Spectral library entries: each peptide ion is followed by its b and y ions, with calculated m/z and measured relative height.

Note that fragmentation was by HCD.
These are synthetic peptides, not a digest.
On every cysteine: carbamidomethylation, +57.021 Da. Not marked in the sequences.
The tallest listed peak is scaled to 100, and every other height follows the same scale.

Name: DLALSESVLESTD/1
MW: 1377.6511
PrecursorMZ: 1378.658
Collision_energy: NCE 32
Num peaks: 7
229.118 27 b2
300.155 100 b3
413.239 63 b4
500.271 28 b5
629.314 28 b6
716.346 34 b7
815.415 22 b8

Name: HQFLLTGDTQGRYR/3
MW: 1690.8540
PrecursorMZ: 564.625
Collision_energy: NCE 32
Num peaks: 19
175.119 5 y1
266.125 27 b2
338.182 2 y2
390.709 38 y6^2+
413.193 5 b3
476.733 4 y8^2+
526.277 5 b4
527.257 12 y9^2+
551.305 1 y4
583.799 18 y10^2+
639.361 3 b5
640.341 27 y11^2+
713.875 100 y12^2+
777.905 55 y13^2+
780.411 6 y6
912.457 3 b8
952.460 1 y8
1053.507 2 y9
1166.591 1 y10

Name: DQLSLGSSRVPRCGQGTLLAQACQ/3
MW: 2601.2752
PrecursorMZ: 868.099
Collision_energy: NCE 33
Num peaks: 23
147.076 100 y1
244.093 61 b2
307.107 73 y2
357.177 11 b3
378.144 15 y3
444.209 4 b4
577.240 4 y5
757.381 7 b14^2+
849.921 3 b16^2+
900.445 11 b17^2+
944.480 4 b9
951.475 4 y17^2+
956.987 26 b18^2+
1013.529 25 b19^2+
1023.502 16 y19^2+
1043.548 5 b10
1049.047 26 b20^2+
1080.044 7 y20^2+
1113.076 36 b21^2+
1123.560 21 y21^2+
1148.595 19 b22^2+
1180.102 10 y22^2+
1228.610 7 b23^2+

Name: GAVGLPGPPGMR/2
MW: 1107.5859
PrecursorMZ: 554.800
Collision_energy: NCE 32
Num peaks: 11
175.119 2 y1
228.134 6 b3
285.156 13 b4
356.184 14 y7^2+
398.240 5 b5
460.234 1 y4
557.286 4 y5
614.308 6 y6
711.361 100 y7
824.445 2 y8
881.466 9 y9

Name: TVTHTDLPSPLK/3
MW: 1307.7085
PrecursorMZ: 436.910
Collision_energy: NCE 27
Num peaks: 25
147.113 16 y1
201.123 25 b2
260.197 4 y2
271.171 43 y5^2+
302.171 1 b3
327.713 1 y6^2+
328.156 12 b6^2+
357.250 42 y3
384.698 2 b7^2+
433.224 2 b8^2+
439.230 5 b4
444.282 26 y4
476.740 1 b9^2+
504.280 25 y9^2+
540.278 7 b5
541.334 81 y5
554.803 100 y10^2+
604.338 26 y11^2+
654.419 11 y6
655.305 52 b6
768.389 18 b7
769.445 11 y7
870.493 30 y8
952.473 2 b9
1007.552 2 y9

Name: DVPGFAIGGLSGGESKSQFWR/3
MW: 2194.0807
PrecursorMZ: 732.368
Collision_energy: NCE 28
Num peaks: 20
175.119 3 y1
215.103 10 b2
469.746 8 y7^2+
508.267 3 y3
591.289 5 y10^2+
634.805 10 y11^2+
636.325 3 y4
691.347 5 y12^2+
719.857 18 y13^2+
723.357 13 y5
748.368 100 y14^2+
804.910 51 y15^2+
840.429 44 y16^2+
851.452 3 y6
913.963 23 y17^2+
938.484 5 y7
942.474 33 y18^2+
991.000 59 y19^2+
1181.570 5 y10
1268.602 5 y11

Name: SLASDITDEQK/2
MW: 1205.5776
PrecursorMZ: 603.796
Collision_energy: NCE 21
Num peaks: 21
147.113 6 y1
201.123 84 b2
272.160 35 b3
275.171 4 y2
359.193 10 b4
404.214 3 y3
468.219 1 y8^2+
474.219 10 b5
503.738 26 y9^2+
519.241 11 y4
560.280 4 y10^2+
587.304 8 b6
620.289 32 y5
688.351 3 b7
733.373 17 y6
803.378 2 b8
848.400 24 y7
932.421 2 b9
935.432 56 y8
1006.469 100 y9
1060.479 3 b10

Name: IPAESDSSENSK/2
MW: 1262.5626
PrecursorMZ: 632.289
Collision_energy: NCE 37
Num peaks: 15
147.113 11 y1
211.144 23 b2
234.145 19 y2
282.181 8 b3
348.188 30 y3
411.224 5 b4
477.230 12 y4
564.262 18 y5
575.747 75 y11^2+
651.294 45 y6
766.321 22 y7
853.353 74 y8
982.396 79 y9
1053.433 100 y10
1150.486 25 y11

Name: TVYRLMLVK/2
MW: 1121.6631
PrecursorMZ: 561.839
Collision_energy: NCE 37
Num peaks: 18
147.113 73 y1
201.123 12 b2
246.181 21 y2
317.190 4 b5^2+
359.265 4 y3
382.710 3 b6^2+
461.781 2 y7^2+
490.306 2 y4
511.315 2 y8^2+
520.288 14 b4
603.390 2 y5
633.372 22 b5
759.491 4 y6
764.412 73 b6
877.496 100 b7
922.554 28 y7
976.565 23 b8
1021.623 3 y8

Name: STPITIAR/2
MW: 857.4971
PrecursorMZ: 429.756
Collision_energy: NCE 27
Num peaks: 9
175.119 2 y1
189.087 13 b2
246.156 2 y2
335.716 100 y6^2+
359.240 4 y3
386.240 1 y7^2+
460.288 50 y4
573.372 16 y5
670.425 53 y6

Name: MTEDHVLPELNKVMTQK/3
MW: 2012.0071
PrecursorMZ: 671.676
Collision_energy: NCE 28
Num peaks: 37
147.113 38 y1
233.095 23 b2
275.171 11 y2
357.150 6 b6^2+
367.715 6 y6^2+
376.219 23 y3
413.692 6 b7^2+
424.737 22 y7^2+
462.218 6 b8^2+
477.165 11 b4
481.279 39 y8^2+
507.260 43 y4
526.740 13 b9^2+
583.282 6 b10^2+
594.326 100 y10^2+
606.328 72 y5
614.224 34 b5
650.868 39 y11^2+
700.403 24 y12^2+
713.292 64 b6
734.423 32 y6
753.885 30 b13^2+
768.932 37 y13^2+
819.405 13 b14^2+
826.376 99 b7
848.466 47 y7
869.929 6 b15^2+
890.967 46 y15^2+
933.958 17 b16^2+
941.491 52 y16^2+
961.550 15 y8
1052.472 60 b9
1090.593 6 y9
1165.556 16 b10
1187.645 38 y10
1279.599 11 b11
1300.729 5 y11

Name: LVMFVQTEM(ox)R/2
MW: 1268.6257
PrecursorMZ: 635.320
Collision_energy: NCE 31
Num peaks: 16
175.119 12 y1
213.160 100 b2
322.154 6 y2
340.655 2 y5^2+
344.200 27 b3
390.189 8 y6^2+
451.197 8 y3
463.724 2 y7^2+
491.269 14 b4
529.244 11 y8^2+
552.245 37 y4
680.303 69 y5
779.372 74 y6
926.440 65 y7
1057.480 76 y8
1156.549 2 y9

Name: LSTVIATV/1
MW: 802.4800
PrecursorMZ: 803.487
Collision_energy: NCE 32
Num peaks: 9
118.086 2 y1
201.123 35 b2
219.134 29 y2
290.171 5 y3
302.171 34 b3
401.239 100 b4
403.255 4 y4
514.324 20 b5
585.361 11 b6